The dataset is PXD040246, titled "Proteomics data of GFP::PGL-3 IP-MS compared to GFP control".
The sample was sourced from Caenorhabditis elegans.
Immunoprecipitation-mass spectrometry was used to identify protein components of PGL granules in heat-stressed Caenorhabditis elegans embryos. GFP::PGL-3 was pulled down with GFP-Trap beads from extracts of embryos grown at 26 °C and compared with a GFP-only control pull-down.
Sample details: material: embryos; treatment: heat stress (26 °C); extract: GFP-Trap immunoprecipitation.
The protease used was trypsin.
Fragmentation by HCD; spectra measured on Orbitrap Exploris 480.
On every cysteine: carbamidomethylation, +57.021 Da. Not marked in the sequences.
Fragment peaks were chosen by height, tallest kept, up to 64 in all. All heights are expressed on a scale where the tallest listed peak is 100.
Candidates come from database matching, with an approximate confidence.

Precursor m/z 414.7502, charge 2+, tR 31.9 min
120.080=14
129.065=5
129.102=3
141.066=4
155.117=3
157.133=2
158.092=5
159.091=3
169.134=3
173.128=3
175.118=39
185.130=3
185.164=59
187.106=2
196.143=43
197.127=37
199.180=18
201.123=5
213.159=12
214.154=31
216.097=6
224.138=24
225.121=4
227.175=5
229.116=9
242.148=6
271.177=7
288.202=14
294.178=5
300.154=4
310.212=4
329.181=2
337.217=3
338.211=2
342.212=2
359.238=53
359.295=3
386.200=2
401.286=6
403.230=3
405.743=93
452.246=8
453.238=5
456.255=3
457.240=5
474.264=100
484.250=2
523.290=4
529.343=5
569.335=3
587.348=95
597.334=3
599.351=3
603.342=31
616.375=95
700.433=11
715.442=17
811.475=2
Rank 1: QLIDAIR
Confidence in the match: 98%
Chemical formula: C36H65N11O11 | Mass error: -0.8 ppm | Share of listed intensity explained: 59% | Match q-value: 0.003
Peak labels:
120.080=14 = unassigned
129.065=5 = unassigned
129.102=3 = unassigned
141.066=4 = unassigned
155.117=3 = unassigned
157.133=2 = unassigned
158.092=5 = y1-NH3
159.091=3 = unassigned
169.134=3 = unassigned
173.128=3 = unassigned
175.118=39 = y1
185.130=3 = unassigned
185.164=59 = unassigned
187.106=2 = unassigned
196.143=43 = unassigned
197.127=37 = unassigned
199.180=18 = int(LI-CO)
201.123=5 = int(ID-CO)
213.159=12 = unassigned
214.154=31 = a2
216.097=6 = unassigned
224.138=24 = b2-H2O
225.121=4 = b2-NH3
227.175=5 = int(LI)
229.116=9 = int(ID)
242.148=6 = b2
271.177=7 = y2-NH3
288.202=14 = y2
294.178=5 = y5++
300.154=4 = int(IDA)
310.212=4 = unassigned
329.181=2 = unassigned
337.217=3 = unassigned
338.211=2 = unassigned
342.212=2 = y3-NH3
359.238=53 = y3
359.295=3 = unassigned
386.200=2 = unassigned
401.286=6 = unassigned
403.230=3 = unassigned
405.743=93 = p-H2O++
452.246=8 = b4-H2O
453.238=5 = unassigned
456.255=3 = y4-H2O
457.240=5 = y4-NH3
474.264=100 = y4
484.250=2 = unassigned
523.290=4 = b5-H2O
529.343=5 = unassigned
569.335=3 = y5-H2O
587.348=95 = y5
597.334=3 = unassigned
599.351=3 = unassigned
603.342=31 = unassigned
616.375=95 = unassigned
700.433=11 = y6
715.442=17 = unassigned
811.475=2 = unassigned